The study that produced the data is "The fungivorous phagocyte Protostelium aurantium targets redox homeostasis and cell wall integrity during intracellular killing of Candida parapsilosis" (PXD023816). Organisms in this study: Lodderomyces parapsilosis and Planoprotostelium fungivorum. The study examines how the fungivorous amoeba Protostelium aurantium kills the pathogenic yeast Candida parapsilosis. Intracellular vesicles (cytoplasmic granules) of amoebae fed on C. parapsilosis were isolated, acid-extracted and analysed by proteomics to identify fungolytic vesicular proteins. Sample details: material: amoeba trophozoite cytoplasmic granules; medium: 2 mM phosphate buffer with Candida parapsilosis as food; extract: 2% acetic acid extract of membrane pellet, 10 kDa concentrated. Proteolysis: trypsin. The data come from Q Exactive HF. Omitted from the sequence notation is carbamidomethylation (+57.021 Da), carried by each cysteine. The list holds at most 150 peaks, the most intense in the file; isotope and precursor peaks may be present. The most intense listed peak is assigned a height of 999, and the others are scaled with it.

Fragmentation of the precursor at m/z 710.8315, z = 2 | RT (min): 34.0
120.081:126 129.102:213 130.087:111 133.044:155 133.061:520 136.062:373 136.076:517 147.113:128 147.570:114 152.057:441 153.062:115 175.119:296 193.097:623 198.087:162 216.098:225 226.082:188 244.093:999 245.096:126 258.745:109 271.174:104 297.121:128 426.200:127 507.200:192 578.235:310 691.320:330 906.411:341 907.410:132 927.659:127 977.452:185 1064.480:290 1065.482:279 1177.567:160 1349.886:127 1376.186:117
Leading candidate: DQLSASQLAGCDR (probable)
Share of listed intensity explained: 51%
Bond coverage: 8 of 12
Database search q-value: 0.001
Protein match: Polysaccharide lyase family 8 protein (PROFUN_03366, A0A2P6NWB3)
Organism: Planoprotostelium fungivorum
Neutral mass: 1419.648 Da
Order not fixed by the main ion series: D1-Q2, S6-Q7, G10-D12
Labelled peaks:
m/z 133.044: immonium C(cam)
m/z 175.119: y1
m/z 216.098: a2
m/z 226.082: b2-H2O
m/z 244.093: b2
m/z 245.096: b2 iso1
m/z 426.200: b4-H2O
m/z 507.200: y4
m/z 578.235: y5
m/z 691.320: y6
m/z 906.411: y8
m/z 907.410: y8 iso1
m/z 977.452: y9
m/z 1064.480: y10
m/z 1065.482: y10 iso1
m/z 1177.567: y11